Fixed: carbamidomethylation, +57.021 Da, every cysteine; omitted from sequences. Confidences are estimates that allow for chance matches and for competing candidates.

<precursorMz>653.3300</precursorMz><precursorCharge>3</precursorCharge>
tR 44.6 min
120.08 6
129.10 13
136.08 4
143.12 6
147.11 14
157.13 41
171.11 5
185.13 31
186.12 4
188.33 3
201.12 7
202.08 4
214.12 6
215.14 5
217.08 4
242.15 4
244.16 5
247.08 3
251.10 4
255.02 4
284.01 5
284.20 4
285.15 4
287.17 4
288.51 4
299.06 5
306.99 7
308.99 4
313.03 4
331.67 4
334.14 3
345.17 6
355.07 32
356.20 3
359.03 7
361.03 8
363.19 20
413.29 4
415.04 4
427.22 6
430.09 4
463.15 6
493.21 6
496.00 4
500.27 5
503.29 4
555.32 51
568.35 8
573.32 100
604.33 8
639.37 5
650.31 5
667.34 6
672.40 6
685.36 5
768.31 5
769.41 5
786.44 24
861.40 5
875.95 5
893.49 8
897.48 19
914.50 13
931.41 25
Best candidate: AIVNASEMDIQNVPLSEK
Posterior probability: 0.90
Mods: none
Monoisotopic mass: 1956.9826 Da
Explained intensity: 67%
Protein match: Protein Mis18-beta (OIP5, O43482)
Location: 178-195
Taxon: Homo sapiens
Peak identities: 147.11 y1 +K, 363.19 y3 +SE, 573.32 y5 +PL, 287.17 y5²⁺, 672.40 y6 +V, 786.44 y7 +N, 914.50 y8 +Q, 185.13 b2 +AI, 284.20 b3 +V, 685.36 b7, 931.41 b9 +MD, 129.10 y1-H2O, 345.17 y3-H2O, 555.32 y5-H2O, 769.41 y7-NH3, 897.48 y8-NH3, 667.34 b7-H2O, 157.13 a2, 186.12 VN-CO internal, 201.12 LS internal, 214.12 VN internal, 217.08 SE internal, 242.15 IQ internal, 247.08 MD internal, 285.15 VNA internal, 356.20 IQN internal, 427.22 PLSE internal, 463.15 SEMD internal

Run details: The sample under study is from Homo sapiens. Digest: trypsin. Fragmented using HCD.